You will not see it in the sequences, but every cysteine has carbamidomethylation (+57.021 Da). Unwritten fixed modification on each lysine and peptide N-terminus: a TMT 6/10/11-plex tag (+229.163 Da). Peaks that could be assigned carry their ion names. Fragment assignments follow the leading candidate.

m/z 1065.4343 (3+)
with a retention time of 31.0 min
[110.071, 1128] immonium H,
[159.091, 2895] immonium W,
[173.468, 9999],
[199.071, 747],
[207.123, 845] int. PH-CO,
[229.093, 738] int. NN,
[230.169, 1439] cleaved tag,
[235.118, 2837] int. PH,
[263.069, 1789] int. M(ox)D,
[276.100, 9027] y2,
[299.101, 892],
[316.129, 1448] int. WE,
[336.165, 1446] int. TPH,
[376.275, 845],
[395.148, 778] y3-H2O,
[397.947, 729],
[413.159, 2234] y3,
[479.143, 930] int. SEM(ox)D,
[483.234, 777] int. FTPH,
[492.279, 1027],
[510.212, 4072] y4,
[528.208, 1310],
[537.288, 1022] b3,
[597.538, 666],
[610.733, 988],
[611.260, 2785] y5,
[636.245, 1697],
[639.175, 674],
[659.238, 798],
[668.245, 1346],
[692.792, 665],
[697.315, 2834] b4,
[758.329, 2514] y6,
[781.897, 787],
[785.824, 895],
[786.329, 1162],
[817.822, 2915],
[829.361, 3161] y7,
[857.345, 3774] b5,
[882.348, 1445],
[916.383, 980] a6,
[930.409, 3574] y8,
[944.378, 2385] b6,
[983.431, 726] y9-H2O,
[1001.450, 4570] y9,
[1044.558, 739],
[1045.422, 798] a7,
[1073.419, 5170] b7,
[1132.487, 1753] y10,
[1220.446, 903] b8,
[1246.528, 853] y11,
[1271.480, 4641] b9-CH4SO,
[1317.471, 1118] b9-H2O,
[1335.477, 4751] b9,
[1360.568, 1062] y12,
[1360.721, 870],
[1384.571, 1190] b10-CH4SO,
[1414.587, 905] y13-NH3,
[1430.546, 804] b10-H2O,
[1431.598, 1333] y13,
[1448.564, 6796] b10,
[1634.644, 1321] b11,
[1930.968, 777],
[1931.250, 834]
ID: YGSCCSEM(ox)DIWEANNMATAFTPHPC
Chance of being right: 99%
Mods: oxidation on M8
Formula: C131[13C]4H197N34[15N]O45S5
Calculated mass: 3193.2911 Da
Mass error: -3.1 ppm
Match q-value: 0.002
Protein match: Glucanase (CTHT_0031000, G0S477)
Protein positions: 225-249
Precursor neutral mass: 3193.281 Da
Termini: one end was not made by the enzyme
Order taken from the database: Y1-S3, P24-C25

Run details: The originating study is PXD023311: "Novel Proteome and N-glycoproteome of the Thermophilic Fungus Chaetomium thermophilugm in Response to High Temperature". The sample comes from Thermochaetoides thermophila. Conditions of this sample: strain: CGMCC 3.17990; material: mycelium; medium: CCM medium; time: 3 days growth; temperature: 30, 50 and 55 °C mixed in one TMT set; fraction: 12. Protease for the digest: trypsin. The measurements used Q Exactive Plus as the mass spectrometer and HCD for fragmentation.